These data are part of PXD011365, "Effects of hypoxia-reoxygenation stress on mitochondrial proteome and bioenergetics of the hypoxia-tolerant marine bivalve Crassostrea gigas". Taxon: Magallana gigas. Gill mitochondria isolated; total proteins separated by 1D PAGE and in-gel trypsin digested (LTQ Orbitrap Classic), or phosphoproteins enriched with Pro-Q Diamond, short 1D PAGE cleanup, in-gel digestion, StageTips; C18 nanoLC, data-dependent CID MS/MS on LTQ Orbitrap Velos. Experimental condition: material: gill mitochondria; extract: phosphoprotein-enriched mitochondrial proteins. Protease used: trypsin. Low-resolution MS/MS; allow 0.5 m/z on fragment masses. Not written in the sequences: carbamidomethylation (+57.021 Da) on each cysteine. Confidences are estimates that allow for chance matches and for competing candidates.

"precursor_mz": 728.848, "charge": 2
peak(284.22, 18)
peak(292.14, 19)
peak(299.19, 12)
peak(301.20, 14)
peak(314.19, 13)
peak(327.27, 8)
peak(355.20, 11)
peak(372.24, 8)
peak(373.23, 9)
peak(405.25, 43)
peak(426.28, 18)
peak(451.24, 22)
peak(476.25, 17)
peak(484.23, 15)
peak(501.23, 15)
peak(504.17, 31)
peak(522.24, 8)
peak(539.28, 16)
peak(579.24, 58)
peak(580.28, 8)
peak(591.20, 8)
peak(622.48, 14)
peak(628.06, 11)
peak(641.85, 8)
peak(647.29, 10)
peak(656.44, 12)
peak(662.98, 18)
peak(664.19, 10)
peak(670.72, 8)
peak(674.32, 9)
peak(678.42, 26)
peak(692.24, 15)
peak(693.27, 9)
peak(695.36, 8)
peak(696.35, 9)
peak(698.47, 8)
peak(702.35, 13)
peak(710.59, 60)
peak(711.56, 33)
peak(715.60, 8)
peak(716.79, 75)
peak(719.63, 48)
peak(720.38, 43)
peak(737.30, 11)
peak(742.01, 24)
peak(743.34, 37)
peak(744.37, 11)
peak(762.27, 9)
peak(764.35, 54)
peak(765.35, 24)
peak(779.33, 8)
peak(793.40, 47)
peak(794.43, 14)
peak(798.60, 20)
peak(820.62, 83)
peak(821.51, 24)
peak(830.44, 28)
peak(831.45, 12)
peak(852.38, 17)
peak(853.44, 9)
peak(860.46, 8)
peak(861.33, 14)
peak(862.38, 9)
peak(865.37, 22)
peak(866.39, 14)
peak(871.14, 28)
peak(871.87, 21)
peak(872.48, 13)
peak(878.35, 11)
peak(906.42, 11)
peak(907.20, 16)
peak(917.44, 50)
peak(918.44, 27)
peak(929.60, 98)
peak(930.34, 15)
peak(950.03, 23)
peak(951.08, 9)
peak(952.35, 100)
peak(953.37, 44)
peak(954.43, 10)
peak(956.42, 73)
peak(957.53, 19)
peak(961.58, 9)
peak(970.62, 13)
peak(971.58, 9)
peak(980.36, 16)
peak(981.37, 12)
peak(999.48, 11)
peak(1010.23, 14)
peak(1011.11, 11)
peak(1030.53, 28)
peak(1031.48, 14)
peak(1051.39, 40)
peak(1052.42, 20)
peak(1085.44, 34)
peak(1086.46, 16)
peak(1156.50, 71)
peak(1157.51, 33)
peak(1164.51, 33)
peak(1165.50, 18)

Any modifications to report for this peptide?
Modifications to report: none.

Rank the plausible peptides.
1. WNAEYDVQYLR (0.99)

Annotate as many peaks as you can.
y3 451.24
y4 579.24
y5 678.42
y6 793.40
y7 956.42
y8 1085.44
y9 1156.50
b2 301.20
b3 372.24
b4 501.23
b6 779.33
b7 878.35
b4-NH3 484.23
b6-NH3 762.27
b7-NH3 861.33
precursor-H2O²⁺ 719.63
y4 M+1 580.28
y6 M+1 794.43
b7-NH3 M+1 862.38
y7 M+1 957.53
y8 M+1 1086.46
y9 M+1 1157.51

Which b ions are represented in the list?
b2, b3, b4, b6 and b7.

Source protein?
Annexin (A0A8W8IQE1), residues 271 to 281 (not unique: other genes encoding it, 3).

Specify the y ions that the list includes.
y3, y4, y5, y6, y7, y8 and y9.

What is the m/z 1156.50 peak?
The ion y9 gives the peak at m/z 1156.50; it corresponds to the last 9 residues (AEYDVQYLR), charge 1+.